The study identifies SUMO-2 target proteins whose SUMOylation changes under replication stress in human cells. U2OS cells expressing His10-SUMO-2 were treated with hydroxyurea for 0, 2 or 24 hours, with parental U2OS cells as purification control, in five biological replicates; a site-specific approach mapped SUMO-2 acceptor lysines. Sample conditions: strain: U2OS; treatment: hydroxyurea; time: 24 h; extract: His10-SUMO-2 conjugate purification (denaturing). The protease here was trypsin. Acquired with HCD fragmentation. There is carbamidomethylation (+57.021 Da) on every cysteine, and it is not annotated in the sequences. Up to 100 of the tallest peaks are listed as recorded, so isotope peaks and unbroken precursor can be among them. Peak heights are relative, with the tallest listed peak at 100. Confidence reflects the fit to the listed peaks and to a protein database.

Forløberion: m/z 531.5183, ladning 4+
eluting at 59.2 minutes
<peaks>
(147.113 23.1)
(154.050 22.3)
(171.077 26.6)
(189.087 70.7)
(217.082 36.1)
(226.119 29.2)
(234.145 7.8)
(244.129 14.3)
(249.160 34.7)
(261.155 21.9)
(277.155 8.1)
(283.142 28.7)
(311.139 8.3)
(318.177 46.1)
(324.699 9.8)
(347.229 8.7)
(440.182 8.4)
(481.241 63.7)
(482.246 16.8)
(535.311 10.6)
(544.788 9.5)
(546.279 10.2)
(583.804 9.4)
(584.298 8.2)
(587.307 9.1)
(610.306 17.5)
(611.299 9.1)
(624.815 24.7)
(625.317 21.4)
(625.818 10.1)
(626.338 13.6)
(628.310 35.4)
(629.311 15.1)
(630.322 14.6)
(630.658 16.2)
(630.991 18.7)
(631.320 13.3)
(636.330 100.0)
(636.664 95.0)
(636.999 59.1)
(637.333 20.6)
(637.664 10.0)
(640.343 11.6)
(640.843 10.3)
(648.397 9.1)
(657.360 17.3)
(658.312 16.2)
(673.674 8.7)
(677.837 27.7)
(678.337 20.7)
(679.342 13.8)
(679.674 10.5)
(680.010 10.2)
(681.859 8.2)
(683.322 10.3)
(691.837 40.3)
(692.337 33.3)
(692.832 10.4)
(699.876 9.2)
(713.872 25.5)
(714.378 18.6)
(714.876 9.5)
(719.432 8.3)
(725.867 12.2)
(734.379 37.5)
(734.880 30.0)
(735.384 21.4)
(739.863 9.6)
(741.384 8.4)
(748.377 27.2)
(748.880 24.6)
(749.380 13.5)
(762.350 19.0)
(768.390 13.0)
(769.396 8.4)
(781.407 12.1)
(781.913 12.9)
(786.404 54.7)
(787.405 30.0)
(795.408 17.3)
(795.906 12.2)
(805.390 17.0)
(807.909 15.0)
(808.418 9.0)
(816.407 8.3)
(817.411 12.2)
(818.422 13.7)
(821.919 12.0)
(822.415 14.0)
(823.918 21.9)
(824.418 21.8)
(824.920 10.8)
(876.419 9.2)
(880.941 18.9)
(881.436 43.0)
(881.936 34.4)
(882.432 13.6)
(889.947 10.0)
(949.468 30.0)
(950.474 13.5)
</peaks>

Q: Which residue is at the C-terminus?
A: Lysine, K.

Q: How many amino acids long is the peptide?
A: Residue count: 17.

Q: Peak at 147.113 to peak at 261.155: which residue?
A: They sit 114.042 apart, and that matches asparagine (N) (residue mass 114.043).

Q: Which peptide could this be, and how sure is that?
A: SEFRQNLGRMYLFYGNK
Estimated probability: 98%

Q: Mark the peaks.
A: 147.113 [y1], 261.155 [y2], 318.177 [y3], 481.241 [y4], 628.310 [y5], 624.815 [y10 2+], 587.307 [y14 3+], 636.330 [y15 3+], 217.082 [b2], 762.350 [b6], 544.788 [b9 2+], 610.306 [b10 2+], 691.837 [b11 2+], 748.377 [b12 2+], 821.919 [b13 2+], 244.129 [y2-NH3], 683.322 [b11-NH3 2+], 739.863 [b12-NH3 2+], 189.087 [a2], 546.279 [int FRQN], 482.246 [y4 M+1], 625.317 [y10 2+ M+1], 625.818 [y10 2+ M+2], 629.311 [y5 M+1], 636.664 [y15 3+ M+1], 636.999 [y15 3+ M+2], 637.333 [y15 3+ M+3], 692.337 [b11 2+ M+1], 748.880 [b12 2+ M+1], 749.380 [b12 2+ M+2], 822.415 [b13 2+ M+1]
Likely also present: AHRAVLAAFSNYFK [z=3] - 535.311 [b5], 648.397 [b6], 719.432 [b7], 805.390 [y6]